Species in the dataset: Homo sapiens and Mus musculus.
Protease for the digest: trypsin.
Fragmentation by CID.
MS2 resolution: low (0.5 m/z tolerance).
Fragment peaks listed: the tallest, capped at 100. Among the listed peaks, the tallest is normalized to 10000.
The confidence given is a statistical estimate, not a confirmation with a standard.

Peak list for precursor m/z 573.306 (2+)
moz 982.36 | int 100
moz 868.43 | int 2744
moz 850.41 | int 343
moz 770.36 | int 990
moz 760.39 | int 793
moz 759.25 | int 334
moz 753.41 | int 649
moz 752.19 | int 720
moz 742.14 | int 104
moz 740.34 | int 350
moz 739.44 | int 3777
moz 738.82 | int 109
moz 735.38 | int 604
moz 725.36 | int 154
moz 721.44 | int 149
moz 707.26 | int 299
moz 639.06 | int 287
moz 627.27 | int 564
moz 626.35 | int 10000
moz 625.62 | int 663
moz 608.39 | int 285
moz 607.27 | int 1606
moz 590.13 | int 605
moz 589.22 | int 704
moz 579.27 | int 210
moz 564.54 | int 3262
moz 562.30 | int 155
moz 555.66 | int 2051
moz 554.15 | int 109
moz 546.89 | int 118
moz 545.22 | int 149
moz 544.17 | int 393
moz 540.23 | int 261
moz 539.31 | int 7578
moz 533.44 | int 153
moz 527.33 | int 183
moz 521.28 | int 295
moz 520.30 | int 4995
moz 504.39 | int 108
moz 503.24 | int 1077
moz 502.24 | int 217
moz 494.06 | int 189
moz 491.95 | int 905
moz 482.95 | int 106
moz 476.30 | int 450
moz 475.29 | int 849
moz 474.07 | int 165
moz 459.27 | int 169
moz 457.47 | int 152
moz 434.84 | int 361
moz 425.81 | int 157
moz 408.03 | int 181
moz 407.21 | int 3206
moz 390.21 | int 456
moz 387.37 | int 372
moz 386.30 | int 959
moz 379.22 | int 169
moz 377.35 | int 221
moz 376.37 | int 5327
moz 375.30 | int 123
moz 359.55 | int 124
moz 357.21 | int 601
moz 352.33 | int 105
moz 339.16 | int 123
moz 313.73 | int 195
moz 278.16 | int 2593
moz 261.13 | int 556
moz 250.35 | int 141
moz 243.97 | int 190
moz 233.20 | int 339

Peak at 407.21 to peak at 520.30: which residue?
Observed difference: 113.09. Matching residue: leucine or isoleucine (L/I). Residue mass: 113.08.

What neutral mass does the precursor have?
In daltons, 1144.597, from (m/z − 1.00728) × 2.

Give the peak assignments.
376.37 (y(1)), 539.31 (y(2)), 626.35 (y(3)), 739.44 (y(4)), 868.43 (y(5)), 434.84 (y(5) 2+), 491.95 (y(6) 2+), 278.16 (b(2)), 407.21 (b(3)), 520.30 (b(4)), 607.27 (b(5)), 770.36 (b(6)), 850.41 (y(5)-H2O), 261.13 (b(2)-NH3), 390.21 (b(3)-NH3), 502.24 (b(4)-H2O), 503.24 (b(4)-NH3), 589.22 (b(5)-H2O), 579.27 (a(5)), 564.54 (precursor-H2O 2+), 377.35 (y(1) isotope), 408.03 (b(3) isotope), 504.39 (b(4)-NH3 isotope), 540.23 (y(2) isotope), 627.27 (y(3) isotope), 740.34 (y(4) isotope)

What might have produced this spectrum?
* YNELSYK[TMT6plex] (prob. 99%)

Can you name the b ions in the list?
b2, b3, b4, b5 and b6.

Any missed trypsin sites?
No.

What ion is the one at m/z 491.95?
The m/z 491.95 peak is y(6) 2+, meaning the last 6 residues (NELSYK), charge 2+.

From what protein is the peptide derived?
COP9 signalosome complex subunit 4 (COPS4, Q9BT78, Homo sapiens), residues 208 to 214 (shared; other genes: 1).